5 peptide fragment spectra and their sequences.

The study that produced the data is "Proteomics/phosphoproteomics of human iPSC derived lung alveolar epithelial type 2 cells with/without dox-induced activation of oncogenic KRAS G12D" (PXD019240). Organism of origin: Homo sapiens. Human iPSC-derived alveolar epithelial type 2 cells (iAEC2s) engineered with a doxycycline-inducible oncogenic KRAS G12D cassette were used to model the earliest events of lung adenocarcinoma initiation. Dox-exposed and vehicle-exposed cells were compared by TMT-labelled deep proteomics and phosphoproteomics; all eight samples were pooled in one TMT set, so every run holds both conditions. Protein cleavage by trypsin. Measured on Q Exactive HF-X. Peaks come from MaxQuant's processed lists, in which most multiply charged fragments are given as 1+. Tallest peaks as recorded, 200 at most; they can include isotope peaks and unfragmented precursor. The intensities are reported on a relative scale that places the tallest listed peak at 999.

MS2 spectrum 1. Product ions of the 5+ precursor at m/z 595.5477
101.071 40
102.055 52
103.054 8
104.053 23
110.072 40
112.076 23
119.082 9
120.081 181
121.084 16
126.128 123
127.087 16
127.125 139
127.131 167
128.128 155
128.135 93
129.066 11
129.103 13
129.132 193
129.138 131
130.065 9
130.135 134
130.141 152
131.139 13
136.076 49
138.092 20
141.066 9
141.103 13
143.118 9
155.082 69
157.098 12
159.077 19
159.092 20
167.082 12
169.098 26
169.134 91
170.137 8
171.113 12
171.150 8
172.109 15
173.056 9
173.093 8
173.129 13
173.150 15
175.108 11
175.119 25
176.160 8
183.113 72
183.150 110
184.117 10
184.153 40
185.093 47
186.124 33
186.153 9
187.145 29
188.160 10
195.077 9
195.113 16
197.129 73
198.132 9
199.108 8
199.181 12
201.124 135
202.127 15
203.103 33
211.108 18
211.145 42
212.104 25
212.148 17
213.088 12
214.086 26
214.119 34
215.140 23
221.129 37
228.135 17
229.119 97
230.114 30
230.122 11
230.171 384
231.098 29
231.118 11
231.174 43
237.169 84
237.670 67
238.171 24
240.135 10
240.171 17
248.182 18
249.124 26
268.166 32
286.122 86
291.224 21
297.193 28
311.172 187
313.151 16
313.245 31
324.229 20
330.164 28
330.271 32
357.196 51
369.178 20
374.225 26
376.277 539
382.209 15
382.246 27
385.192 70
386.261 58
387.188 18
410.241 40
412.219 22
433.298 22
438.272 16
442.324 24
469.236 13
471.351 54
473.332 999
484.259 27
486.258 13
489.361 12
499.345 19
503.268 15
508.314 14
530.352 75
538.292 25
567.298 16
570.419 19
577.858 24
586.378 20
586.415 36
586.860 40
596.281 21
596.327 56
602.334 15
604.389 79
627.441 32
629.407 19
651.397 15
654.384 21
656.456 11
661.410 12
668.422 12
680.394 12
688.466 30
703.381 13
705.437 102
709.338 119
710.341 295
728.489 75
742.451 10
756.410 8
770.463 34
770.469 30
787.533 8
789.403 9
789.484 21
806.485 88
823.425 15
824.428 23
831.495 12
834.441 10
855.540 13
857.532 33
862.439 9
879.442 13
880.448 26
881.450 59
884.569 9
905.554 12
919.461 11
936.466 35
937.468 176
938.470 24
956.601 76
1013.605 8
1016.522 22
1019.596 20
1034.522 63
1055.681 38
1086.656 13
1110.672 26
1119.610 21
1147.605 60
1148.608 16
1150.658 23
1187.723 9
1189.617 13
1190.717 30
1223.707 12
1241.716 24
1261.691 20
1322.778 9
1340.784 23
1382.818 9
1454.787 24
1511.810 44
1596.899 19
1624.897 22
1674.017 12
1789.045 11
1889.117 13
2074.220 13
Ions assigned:
376.277,y1
604.389,y3
705.437,y4
806.485,y5
905.554,y6
1019.596,y7
1322.778,y21(2+)
229.119,b2
330.164,b3
387.188,b4
486.258,b5
956.601,b7
1110.672,b9
1241.716,b10
1340.784,b11
586.378,y3-18
211.108,b2-18
369.178,b4-18
1223.707,b10-18
201.124,a2
268.166,int. APV
286.122,int. PGM
311.172,int. PVN
382.209,int. APVN
385.192,int. PGMV
410.241,int. PVNV
484.259,int. PGMVV
570.419,int. VLK[+229.1629]
627.441,int. GVLK[+229.1629]
102.055,E immonium
104.053,M immonium
120.081,F immonium
230.171,tag ion
126.128,reporter
127.125,reporter
127.131,reporter
128.128,reporter
128.135,reporter
129.132,reporter
129.138,reporter
130.135,reporter
130.141,reporter
131.139,reporter
121.084,F immonium iso1
202.127,a2 iso1
230.122,b2 iso1
231.174,tag ion iso1
Shortlist:
1. VETGVLK[+229.1629]PGMVVTFAPVNVTTEVK[+229.1629]	90%
Mods: a TMT 6/10/11-plex tag on K7 and a TMT 6/10/11-plex tag on K24 | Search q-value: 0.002 | Measured neutral mass: 2972.702 Da

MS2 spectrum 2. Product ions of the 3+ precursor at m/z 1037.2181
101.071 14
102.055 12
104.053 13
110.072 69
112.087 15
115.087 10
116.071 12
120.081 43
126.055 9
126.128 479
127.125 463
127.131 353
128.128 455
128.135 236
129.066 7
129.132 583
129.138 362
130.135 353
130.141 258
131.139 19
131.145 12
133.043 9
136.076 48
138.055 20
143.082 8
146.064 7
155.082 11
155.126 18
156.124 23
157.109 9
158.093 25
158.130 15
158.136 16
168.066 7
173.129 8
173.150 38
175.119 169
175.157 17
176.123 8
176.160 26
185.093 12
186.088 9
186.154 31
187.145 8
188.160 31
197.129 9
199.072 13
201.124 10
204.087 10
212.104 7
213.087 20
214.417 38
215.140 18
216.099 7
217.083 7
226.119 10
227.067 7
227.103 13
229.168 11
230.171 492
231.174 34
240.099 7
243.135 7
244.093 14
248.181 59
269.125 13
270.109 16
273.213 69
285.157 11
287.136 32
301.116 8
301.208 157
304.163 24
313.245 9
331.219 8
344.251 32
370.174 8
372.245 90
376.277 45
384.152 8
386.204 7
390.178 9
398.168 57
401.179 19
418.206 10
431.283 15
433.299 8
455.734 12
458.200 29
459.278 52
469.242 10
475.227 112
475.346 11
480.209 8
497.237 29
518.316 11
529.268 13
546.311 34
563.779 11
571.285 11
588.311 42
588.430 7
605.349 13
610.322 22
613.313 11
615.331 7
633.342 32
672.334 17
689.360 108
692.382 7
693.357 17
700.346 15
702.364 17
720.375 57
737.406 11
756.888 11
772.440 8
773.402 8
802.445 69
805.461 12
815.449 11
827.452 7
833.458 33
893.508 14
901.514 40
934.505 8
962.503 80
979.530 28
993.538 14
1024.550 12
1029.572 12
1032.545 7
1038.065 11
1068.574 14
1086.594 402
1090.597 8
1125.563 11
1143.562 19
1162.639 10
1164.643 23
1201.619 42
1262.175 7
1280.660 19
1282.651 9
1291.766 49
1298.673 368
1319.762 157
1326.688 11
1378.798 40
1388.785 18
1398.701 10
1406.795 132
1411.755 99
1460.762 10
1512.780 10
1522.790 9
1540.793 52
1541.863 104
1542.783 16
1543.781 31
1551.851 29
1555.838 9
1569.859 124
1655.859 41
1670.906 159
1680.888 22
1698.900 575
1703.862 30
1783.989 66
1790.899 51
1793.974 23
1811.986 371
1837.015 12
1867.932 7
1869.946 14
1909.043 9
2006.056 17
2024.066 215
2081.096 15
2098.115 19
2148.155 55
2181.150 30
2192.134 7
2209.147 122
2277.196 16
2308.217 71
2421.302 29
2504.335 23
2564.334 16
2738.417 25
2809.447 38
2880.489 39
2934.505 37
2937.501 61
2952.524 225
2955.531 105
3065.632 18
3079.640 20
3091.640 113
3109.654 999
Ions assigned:
175.119,y1
304.163,y2
418.206,y3
475.227,y4
588.311,y5
689.360,y6
802.445,y7
901.514,y8
1029.572,y9
1086.594,y10
1201.619,y11
1298.673,y12
1411.755,y13
1540.793,y14
1703.862,y15
1790.899,y16
2148.155,y17
2277.196,y18
2564.334,y21
2738.417,y23
2809.447,y24
301.208,b1
372.245,b2
459.278,b3
546.311,b4
633.342,b5
720.375,b6
833.458,b7
962.503,b8
1319.762,b9
1406.795,b10
1569.859,b11
1698.900,b12
1811.986,b13
1909.043,b14
2024.066,b15
2081.096,b16
2209.147,b17
2308.217,b18
2421.302,b19
157.109,y1-18
158.093,y1-17
287.136,y2-17
401.179,y3-17
458.200,y4-17
571.285,y5-17
672.334,y6-17
1068.574,y10-18
1280.660,y12-18
1522.790,y14-18
615.331,b5-18
702.364,b6-18
815.449,b7-18
1388.785,b10-18
1551.851,b11-18
1680.888,b12-18
1793.974,b13-18
2006.056,b15-18
2192.134,b17-17
2504.335,b20-18
273.213,a1
344.251,a2
431.283,a3
518.316,a4
605.349,a5
692.382,a6
805.461,a7
934.505,a8
1291.766,a9
1378.798,a10
1541.863,a11
1670.906,a12
1783.989,a13
2181.150,a17
3109.654,prec
173.129,int. SL-28
185.093,int. PD-28
186.088,int. GQ
187.145,int. IT-28
197.129,int. IT-18
201.124,int. SL
213.087,int. PD
215.140,int. IT
216.099,int. NE-28
243.135,int. LE
244.093,int. NE
270.109,int. PDG
285.157,int. GQV
301.116,int. DGQ
386.204,int. TIGN
398.168,int. PDGQ
497.237,int. PDGQV
610.322,int. PDGQVI
737.406,int. EK[+229.1629]SY
101.071,Q immonium
102.055,E immonium
112.087,R-17 immonium
136.076,Y immonium
230.171,tag ion
126.128,reporter
127.125,reporter
127.131,reporter
128.128,reporter
128.135,reporter
129.132,reporter
129.138,reporter
130.135,reporter
130.141,reporter
131.139,reporter
131.145,reporter
176.123,y1 iso1
231.174,tag ion iso1
Shortlist:
1. [+229.1629]-AASSSSLEK[+229.1629]SYELPDGQVITIGNER	99%
Mods: a TMT 6/10/11-plex tag on the N-terminus and a TMT 6/10/11-plex tag on K9 | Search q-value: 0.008 | Measured neutral mass: 3108.632 Da

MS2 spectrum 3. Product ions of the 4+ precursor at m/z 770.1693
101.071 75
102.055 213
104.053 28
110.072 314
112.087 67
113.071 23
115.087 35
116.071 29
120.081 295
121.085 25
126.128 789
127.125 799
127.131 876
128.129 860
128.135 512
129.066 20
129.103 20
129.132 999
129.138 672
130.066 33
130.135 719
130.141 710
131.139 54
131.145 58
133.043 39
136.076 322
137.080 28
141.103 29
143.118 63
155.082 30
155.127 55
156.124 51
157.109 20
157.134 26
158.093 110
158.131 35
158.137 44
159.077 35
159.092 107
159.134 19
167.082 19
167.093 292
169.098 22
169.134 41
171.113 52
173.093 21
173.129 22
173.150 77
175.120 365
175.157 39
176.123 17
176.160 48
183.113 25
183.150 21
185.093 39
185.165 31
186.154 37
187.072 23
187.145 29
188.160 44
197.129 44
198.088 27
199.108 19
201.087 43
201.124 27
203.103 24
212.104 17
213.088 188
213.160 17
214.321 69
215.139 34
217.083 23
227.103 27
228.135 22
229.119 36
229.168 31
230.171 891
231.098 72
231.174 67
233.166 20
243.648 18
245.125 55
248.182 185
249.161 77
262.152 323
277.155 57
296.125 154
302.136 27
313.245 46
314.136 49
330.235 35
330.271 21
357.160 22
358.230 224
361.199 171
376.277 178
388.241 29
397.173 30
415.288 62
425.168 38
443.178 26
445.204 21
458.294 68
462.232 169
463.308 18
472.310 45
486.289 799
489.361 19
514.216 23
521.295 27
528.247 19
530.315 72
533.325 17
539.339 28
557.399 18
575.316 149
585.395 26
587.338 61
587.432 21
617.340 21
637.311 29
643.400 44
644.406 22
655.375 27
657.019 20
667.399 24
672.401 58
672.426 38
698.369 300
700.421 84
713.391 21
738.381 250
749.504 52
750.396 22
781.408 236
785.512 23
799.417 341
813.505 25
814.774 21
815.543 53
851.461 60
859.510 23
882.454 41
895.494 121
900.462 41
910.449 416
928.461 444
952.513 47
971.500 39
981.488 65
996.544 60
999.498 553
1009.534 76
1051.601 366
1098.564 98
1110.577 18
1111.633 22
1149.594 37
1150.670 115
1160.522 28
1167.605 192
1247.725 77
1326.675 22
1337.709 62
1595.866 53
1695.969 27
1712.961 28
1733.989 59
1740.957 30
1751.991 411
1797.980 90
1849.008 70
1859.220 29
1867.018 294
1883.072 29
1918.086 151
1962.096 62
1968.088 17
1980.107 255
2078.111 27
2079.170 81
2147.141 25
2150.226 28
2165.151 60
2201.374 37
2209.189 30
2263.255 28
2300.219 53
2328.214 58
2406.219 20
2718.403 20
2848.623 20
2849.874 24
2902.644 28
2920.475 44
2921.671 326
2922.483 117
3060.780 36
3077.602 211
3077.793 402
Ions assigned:
175.120,y1
262.152,y2
462.232,y4
575.316,y5
738.381,y6
851.461,y7
952.513,y8
1009.534,y9
1110.577,y10
1167.605,y11
1337.709,y13
1751.991,y15
1867.018,y16
1980.107,y17
2079.170,y18
2150.226,y19
358.230,b1
486.289,b2
698.369,b4
799.417,b5
928.461,b6
999.498,b7
1098.564,b8
1326.675,b10
1740.957,b12
1797.980,b13
1968.088,b15
157.109,y1-18
158.093,y1-17
245.125,y2-17
445.204,y4-17
1149.594,y11-18
1733.989,y15-18
1849.008,y16-18
1962.096,y17-18
781.408,b5-18
910.449,b6-18
981.488,b7-18
2209.189,b18-18
330.235,a1
458.294,a2
900.462,a6
971.500,a7
1712.961,a12
143.118,int. AV-28
159.077,int. GT
171.113,int. AV
173.093,int. EA-28
185.093,int. PD-28
185.165,int. VL-28
187.145,int. TL-28
197.129,int. TL-18
201.087,int. EA
201.124,int. LN[+0.9840]-28
203.103,int. TE-28
213.088,int. PD
213.160,int. VL
215.139,int. TL
217.083,int. DT
228.135,int. GLG
229.119,int. LN[+0.9840]
231.098,int. TE
249.161,int. LY-28
277.155,int. LY
296.125,int. PDT-18
302.136,int. TEA
314.136,int. PDT
415.288,int. GK[+229.1629]
443.178,int. PDTE
472.310,int. GK[+229.1629]G
514.216,int. PDTEA
530.315,int. N[+0.9840]GK[+229.1629]
585.395,int. GK[+229.1629]GL
587.338,int. N[+0.9840]GK[+229.1629]G
643.400,int. LN[+0.9840]GK[+229.1629]
101.071,Q immonium
102.055,E immonium
112.087,R-17 immonium
136.076,Y immonium
230.171,tag ion
126.128,reporter
127.125,reporter
127.131,reporter
128.129,reporter
128.135,reporter
129.132,reporter
129.138,reporter
130.135,reporter
130.141,reporter
131.139,reporter
131.145,reporter
137.080,Y immonium iso1
176.123,y1 iso1
231.174,tag ion iso1
644.406,int. LN[+0.9840]GK[+229.1629] iso1
Shortlist:
1. [+229.1629]-QQPDTEAVLN[+0.9840]GK[+229.1629]GLGTGTLYIAESR	99%
Mods: a TMT 6/10/11-plex tag on the N-terminus, deamidation on N10 and a TMT 6/10/11-plex tag on K12 | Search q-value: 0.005 | Source protein: Methylosome subunit pICln (CLNS1A, P54105) | Species: Homo sapiens | Measured neutral mass: 3076.648 Da

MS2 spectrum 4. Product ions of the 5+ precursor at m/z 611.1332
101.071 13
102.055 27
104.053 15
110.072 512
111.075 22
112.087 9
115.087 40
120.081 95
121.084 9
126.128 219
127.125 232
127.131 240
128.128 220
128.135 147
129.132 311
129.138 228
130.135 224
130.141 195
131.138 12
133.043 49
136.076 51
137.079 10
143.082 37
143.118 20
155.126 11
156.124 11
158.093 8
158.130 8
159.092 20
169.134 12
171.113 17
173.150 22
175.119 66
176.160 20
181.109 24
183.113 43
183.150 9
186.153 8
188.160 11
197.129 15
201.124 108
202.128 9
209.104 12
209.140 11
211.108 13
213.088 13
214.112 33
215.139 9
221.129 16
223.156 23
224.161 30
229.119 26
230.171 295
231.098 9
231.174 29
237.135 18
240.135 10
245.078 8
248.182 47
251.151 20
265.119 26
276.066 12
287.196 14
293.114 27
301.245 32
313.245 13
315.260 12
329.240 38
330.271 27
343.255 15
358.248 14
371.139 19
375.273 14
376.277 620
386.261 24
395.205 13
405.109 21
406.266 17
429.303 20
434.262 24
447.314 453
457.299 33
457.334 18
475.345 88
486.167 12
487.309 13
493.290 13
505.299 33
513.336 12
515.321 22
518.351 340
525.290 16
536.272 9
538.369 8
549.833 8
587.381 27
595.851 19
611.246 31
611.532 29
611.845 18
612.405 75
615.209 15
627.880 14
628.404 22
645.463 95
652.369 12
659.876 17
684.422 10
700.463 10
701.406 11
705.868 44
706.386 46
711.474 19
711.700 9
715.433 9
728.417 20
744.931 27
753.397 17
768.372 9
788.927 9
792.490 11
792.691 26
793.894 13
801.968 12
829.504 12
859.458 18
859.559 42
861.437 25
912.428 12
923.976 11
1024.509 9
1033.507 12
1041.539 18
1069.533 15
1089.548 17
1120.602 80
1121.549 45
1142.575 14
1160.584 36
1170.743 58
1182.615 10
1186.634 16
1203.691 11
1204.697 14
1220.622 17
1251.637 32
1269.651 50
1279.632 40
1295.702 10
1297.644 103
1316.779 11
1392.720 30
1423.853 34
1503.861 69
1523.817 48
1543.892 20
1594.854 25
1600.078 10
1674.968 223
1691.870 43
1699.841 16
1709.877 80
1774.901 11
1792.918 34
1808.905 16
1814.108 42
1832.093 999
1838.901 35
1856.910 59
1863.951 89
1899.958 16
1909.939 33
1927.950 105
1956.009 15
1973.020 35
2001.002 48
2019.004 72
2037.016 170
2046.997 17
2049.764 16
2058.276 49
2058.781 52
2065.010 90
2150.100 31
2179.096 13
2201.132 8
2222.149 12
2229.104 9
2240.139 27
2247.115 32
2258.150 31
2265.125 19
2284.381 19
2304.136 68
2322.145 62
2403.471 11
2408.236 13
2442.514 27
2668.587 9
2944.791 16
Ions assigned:
376.277,y1
447.314,y2
224.161,y2(2+)
518.351,y3
229.119,b2
1089.548,b7
1160.584,b8
1297.644,b9
705.868,b10(2+)
1523.817,b11
1594.854,b12
1709.877,b13
1856.910,b14
1927.950,b15
2065.010,b16
2265.125,b18
2322.145,b19
429.303,y2-18
211.108,b2-18
371.139,b3-18
486.167,b4-18
615.209,b5-18
536.272,b7-18(2+)
1142.575,b8-18
1279.632,b9-18
1392.720,b10-18
788.927,b12-18(2+)
1691.870,b13-18
1792.918,b14-64
1838.901,b14-18
1863.951,b15-64
1909.939,b15-18
2001.002,b16-64
2046.997,b16-18
2201.132,b18-64
2247.115,b18-18
2258.150,b19-64
2304.136,b19-18
102.055,a1
201.124,a2
1269.651,a9
1899.958,a15
2037.016,a16
115.087,int. AA-28
143.082,int. AA
143.118,int. GL-28
171.113,int. GL
181.109,int. AH-28
209.104,int. AH
223.156,int. HL-28
245.078,int. DE
251.151,int. HL
276.066,int. C[+57.0215]D
395.205,int. HISG
405.109,int. C[+57.0215]DE
457.334,int. VK[+229.1629]
701.406,int. DEVK[+229.1629]
104.053,M immonium
110.072,H immonium
133.043,C(cam) immonium
230.171,tag ion
126.128,reporter
127.125,reporter
127.131,reporter
128.128,reporter
128.135,reporter
129.132,reporter
129.138,reporter
130.135,reporter
130.141,reporter
131.138,reporter
111.075,H immonium iso1
202.128,a2 iso1
231.174,tag ion iso1
Shortlist:
1. EVC[+57.0215]DEVK[+229.1629]AHLLADM[+15.9949]AHISGLVAAK[+229.1629]	99%
Mods: carbamidomethylation on C3, a TMT 6/10/11-plex tag on K7, oxidation on M14 and a TMT 6/10/11-plex tag on K24 | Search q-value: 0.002 | Source protein: Serine hydroxymethyltransferase, mitochondrial (SHMT2, P34897) | Species: Homo sapiens | Measured neutral mass: 3050.630 Da

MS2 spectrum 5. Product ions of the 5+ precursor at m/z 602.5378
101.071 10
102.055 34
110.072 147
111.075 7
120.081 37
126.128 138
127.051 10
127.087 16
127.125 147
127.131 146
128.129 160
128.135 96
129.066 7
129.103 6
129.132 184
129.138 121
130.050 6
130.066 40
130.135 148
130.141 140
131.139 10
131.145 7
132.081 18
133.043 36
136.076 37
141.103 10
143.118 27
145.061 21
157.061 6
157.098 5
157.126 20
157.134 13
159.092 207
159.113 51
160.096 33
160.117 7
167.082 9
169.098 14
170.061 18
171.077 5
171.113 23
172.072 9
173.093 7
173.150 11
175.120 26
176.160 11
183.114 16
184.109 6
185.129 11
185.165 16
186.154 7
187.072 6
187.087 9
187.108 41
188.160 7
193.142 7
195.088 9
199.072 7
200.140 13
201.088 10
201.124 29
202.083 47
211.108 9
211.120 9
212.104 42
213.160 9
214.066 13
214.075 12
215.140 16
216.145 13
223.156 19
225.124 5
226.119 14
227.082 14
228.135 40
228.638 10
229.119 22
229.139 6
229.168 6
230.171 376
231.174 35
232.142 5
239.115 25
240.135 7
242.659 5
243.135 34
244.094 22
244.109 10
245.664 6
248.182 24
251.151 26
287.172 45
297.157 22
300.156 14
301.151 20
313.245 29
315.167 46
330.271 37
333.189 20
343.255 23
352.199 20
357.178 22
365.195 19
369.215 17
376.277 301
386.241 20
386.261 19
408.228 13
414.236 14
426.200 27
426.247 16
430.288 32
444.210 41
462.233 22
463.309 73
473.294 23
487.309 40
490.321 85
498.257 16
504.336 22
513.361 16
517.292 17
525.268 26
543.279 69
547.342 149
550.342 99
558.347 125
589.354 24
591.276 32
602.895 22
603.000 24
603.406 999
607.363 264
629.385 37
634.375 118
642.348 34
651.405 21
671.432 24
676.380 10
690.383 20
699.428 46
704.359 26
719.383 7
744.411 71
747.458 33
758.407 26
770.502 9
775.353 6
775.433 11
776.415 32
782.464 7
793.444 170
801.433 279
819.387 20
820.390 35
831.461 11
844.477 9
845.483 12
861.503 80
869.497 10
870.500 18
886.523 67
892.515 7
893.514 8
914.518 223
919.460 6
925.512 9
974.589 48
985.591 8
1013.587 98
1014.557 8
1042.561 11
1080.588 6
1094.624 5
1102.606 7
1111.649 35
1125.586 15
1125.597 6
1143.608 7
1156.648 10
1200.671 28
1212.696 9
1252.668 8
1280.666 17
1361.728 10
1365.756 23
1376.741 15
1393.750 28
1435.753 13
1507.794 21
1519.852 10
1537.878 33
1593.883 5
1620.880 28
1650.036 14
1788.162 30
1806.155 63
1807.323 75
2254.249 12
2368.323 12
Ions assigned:
376.277,y1
490.321,y2
245.664,y2(2+)
547.342,y3
634.375,y4
747.458,y5
861.503,y6
974.589,y7
1111.649,y8
1212.696,y9
2254.249,y16
187.108,b2
301.151,b4
414.236,b5
543.279,b6
642.348,b7
473.294,y2-17
844.477,y6-17
1094.624,y8-17
1519.852,y12-17
169.098,b2-18
226.119,b3-18
525.268,b6-18
159.113,a2
386.241,a5
202.083,int. SGG
228.135,int. GGL
297.157,int. NLS-18
300.156,int. GLE
315.167,int. NLS
352.199,int. LTH
357.178,int. GGLE
365.195,int. HLN
558.347,int. AEK[+229.1629]
671.432,int. LAEK[+229.1629]
676.380,int. PNLTHL
102.055,E immonium
110.072,H immonium
133.043,C(cam) immonium
230.171,tag ion
126.128,reporter
127.125,reporter
127.131,reporter
128.129,reporter
128.135,reporter
129.132,reporter
129.138,reporter
130.135,reporter
130.141,reporter
131.139,reporter
131.145,reporter
111.075,H immonium iso1
160.117,a2 iso1
229.139,int. GGL iso1
231.174,tag ion iso1
Shortlist:
1. VSGGLEVLAEK[+229.1629]C[+57.0215]PNLTHLNLSGNK[+229.1629]	99%
Mods: a TMT 6/10/11-plex tag on K11, carbamidomethylation on C12 and a TMT 6/10/11-plex tag on K24 | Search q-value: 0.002 | Source protein: Acidic leucine-rich nuclear phosphoprotein 32 family member A (ANP32A, P39687) | Species: Homo sapiens | Measured neutral mass: 3007.653 Da